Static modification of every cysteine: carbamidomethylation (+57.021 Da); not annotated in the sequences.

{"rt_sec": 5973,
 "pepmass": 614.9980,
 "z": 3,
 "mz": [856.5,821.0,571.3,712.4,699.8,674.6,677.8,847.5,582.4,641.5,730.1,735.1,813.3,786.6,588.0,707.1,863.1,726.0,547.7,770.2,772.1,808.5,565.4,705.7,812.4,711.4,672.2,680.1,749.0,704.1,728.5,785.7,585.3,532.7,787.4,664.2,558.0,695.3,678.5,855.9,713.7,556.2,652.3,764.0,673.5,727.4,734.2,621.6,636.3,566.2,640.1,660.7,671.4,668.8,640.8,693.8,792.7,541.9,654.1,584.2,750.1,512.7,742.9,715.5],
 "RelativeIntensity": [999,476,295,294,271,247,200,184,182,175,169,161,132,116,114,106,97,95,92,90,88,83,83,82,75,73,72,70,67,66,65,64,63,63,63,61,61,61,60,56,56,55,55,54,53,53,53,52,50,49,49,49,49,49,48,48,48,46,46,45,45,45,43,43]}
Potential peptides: {"DGSVEIKDGKLVIDGNAI": 0.99}
Modifications: none | Theoretical neutral mass: 1841.9735 Da | Precursor mass error: -0.7 ppm | Explained intensity: 25% | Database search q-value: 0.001 | Species: Schizosaccharomyces pombe | Measured neutral mass: 1841.972 Da | Residues the ladder does not order: D1-N16
Fragment annotation: 712.4 is b7-NH3, 821.0 is b16(2+), 856.5 is b17(2+)

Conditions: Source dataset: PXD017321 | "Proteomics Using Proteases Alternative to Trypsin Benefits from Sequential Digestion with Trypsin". This sample is of Schizosaccharomyces pombe OY26 origin. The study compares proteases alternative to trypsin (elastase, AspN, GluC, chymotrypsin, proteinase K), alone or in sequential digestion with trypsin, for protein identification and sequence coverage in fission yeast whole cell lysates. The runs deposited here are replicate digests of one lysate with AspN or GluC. The peptides come from proteins digested with Asp-N. Recorded with CID fragmentation (instrument: LTQ Orbitrap Elite). Fragment tolerance: 0.5 m/z.